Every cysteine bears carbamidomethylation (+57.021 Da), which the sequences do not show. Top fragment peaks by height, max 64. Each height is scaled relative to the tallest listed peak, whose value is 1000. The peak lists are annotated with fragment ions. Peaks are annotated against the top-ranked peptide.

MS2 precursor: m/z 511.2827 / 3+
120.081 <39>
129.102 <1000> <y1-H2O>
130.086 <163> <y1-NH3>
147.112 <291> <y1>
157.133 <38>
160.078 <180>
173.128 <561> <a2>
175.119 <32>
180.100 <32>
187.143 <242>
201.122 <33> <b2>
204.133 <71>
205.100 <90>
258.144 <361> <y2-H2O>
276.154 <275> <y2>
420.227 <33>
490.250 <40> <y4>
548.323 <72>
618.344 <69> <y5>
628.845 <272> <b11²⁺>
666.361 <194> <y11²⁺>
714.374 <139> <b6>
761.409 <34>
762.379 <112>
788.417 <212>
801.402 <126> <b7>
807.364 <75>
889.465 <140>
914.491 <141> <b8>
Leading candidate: SIERLDSIKVDEK
Confidence in the match: moderate
Alternatives: SIERLDSLKVDEK - very low
Precursor neutral mass: 1530.826 Da

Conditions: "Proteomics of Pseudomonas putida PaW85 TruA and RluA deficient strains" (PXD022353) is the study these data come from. The sample analysed here came from Pseudomonas putida KT2440. Experimental condition: strain: PaW85 (KT2440 isogenic); material: whole cells; genotype: wild type; medium: M9 glucose + casamino acids; time: mid-log phase. Digestion of the proteins employed trypsin. Tandem mass spectra were obtained on LTQ Orbitrap XL.